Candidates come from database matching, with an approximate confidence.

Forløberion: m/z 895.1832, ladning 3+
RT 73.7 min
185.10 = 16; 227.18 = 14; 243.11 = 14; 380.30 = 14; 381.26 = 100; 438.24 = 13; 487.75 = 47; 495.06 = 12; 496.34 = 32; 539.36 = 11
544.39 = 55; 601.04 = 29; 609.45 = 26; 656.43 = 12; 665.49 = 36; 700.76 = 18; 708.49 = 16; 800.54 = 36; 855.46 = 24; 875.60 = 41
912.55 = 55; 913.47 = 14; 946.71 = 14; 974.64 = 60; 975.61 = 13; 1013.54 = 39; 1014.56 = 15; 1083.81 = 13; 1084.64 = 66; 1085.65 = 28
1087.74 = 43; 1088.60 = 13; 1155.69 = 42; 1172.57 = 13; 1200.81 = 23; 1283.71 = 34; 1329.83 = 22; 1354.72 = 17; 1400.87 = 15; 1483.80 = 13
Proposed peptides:
1. GVLR[+10.0083]PGTALVLLEAQAATGFVIDPVR[+10.0083], probability 0.99
PTMs: a heavy SILAC label on R4 and a heavy SILAC label on R26 | Elemental formula: C109[13C]12H203N25[15N]8O34 | Mass error: -2.2 ppm | Protein match: Epiplakin (EPPK1, P58107) | Taxon: Homo sapiens | Precursor neutral mass: 2682.528 Da | Order taken from the database: G1-L9, G19-F20, P24-V25
Labelled peaks: y1+ (185.10), y3+ (381.26), y4+ (496.34), y5+ (609.45), y6+ (708.49), y8+ (912.55), y9+ (1013.54), y10+ (1084.64), y11+ (1155.69), y12+ (1283.71), y13+ (1354.72), y14+ (1483.80), b9+ (875.60), b9++ (438.24), b10+ (974.64), b10++ (487.75), b11+ (1087.74), b11++ (544.39), b12+ (1200.81), b12++ (601.04), b13+ (1329.83), b13++ (665.49), b14+ (1400.87), b14++ (700.76), b16++ (800.54), b13-H2O++ (656.43), a10+ (946.71), y7+ or y16++ (855.46), y8+ isotope (913.47), b10+ isotope (975.61), y9+ isotope (1014.56), y10+ isotope (1085.65), b11+ isotope (1088.60)

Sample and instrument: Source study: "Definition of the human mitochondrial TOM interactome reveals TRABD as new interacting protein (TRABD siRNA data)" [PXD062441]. Biological source: Homo sapiens. Experimental condition: strain: HEK293 Flp-In T-REx; material: whole cell lysate; medium: SILAC DMEM high glucose with 10% dialyzed FBS; time: 72 h after siRNA transfection; silac mix: TRABD siRNA versus non-targeting siRNA. The peptides result from digestion with trypsin. Acquisition details: instrument Orbitrap Ascend, fragmentation HCD. Expect fragment mass errors of up to 0.5 m/z.